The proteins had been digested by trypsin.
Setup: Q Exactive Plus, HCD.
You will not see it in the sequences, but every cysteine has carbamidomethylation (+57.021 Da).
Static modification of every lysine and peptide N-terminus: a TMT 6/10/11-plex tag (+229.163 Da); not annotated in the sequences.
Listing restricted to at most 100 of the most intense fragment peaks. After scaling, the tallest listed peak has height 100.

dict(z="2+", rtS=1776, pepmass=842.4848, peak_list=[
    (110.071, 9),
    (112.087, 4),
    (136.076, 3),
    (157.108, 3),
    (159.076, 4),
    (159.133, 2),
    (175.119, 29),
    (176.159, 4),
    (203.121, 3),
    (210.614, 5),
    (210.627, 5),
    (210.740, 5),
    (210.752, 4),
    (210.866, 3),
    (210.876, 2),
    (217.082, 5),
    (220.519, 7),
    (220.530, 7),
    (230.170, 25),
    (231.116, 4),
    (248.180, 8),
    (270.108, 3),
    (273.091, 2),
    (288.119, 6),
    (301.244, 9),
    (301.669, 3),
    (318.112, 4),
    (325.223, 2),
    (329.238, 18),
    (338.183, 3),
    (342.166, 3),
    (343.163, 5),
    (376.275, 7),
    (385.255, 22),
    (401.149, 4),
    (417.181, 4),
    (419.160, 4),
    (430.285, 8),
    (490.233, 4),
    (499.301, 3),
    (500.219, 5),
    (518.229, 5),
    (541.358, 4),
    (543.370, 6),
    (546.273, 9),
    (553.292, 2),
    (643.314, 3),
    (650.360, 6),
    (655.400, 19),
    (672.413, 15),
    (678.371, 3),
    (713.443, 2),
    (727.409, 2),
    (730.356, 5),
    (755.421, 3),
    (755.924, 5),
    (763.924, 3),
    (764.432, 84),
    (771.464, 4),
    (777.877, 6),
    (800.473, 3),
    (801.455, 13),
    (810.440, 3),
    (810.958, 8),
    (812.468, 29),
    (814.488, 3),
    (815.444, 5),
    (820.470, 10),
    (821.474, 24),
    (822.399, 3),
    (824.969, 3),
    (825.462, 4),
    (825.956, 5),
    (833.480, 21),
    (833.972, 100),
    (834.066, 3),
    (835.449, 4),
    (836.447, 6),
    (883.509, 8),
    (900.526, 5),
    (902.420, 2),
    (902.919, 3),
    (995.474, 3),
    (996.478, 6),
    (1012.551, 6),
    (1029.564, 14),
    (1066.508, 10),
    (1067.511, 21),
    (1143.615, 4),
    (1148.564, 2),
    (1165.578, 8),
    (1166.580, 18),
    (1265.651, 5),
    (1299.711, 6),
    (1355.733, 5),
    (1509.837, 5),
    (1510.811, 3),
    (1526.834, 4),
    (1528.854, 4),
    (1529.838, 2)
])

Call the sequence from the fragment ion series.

The uncharged mass of the precursor at m/z 842.4848 (2+) is 1682.955 Da.

Take water plus a proton (19.018) as the start and read the y series from the C-terminus:
y1 175.119: +156.101 = R
y3 385.255: +210.136 = a gap (could be L/I + P, in either order)
y4 541.358: +156.103 = R
y5 655.400: +114.042 = N
y7 883.509: +228.109 = a gap (could be D + L/I, or E + V, or M + P, in either order)
y8 1012.551: +129.042 = E
y ion 1355.733: +343.182 = a gap, not read here
Remaining mass between the last y ion and MH+: 328.23 = V with the terminal +229.16

Reading from the N-terminal end, the b series starts at a proton (1.007):
b1 329.238: +328.231 = V with the terminal +229.16
b2 430.285: +101.047 = T
b3 543.370: +113.085 = L/I
b4 672.413: +129.043 = E
b5 801.455: +129.042 = E
b6 900.526: +99.071 = V
b7 1029.564: +129.038 = E
b8 1143.615: +114.051 = N
b9 1299.711: +156.096 = R
b11 1509.837: +210.126 = a gap (could be L/I + P, in either order)
Last b ion to MH+ minus water: 156.11 = R

What the steps support is VTLEEVENR<210.126>R; they leave the rest open. Each L may be isoleucine.

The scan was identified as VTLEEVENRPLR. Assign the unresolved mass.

PL accounts for the 210.126 gap (calc. 210.137).
Peptide mass: 1682.952 Da (calculated).

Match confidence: very high
Assigned peaks: 833.972 (p-NH3++), 175.119 (y(1)), 230.170 (tag ion), 385.255 (y(3)), 833.480 (p-H2O++), 655.400 (y(5)), 329.238 (b(1)), 672.413 (b(4)), 1029.564 (b(7)), 801.455 (b(5)), 301.244 (a(1)), 430.285 (b(2)), 883.509 (y(7)), 650.360 (b(9)++), 1012.551 (y(8)), 543.370 (b(3)), 1299.711 (b(9)), 755.924 (b(11)++ isotope), 1509.837 (b(11)), 1355.733 (y(11)), 343.163 (internal-VEN), 900.526 (b(6)), 541.358 (y(4)), 112.087 (imm. R-NH3), 1143.615 (b(8)), 157.108 (y(1)-H2O), 755.421 (b(11)++), 678.371 (y(11)++)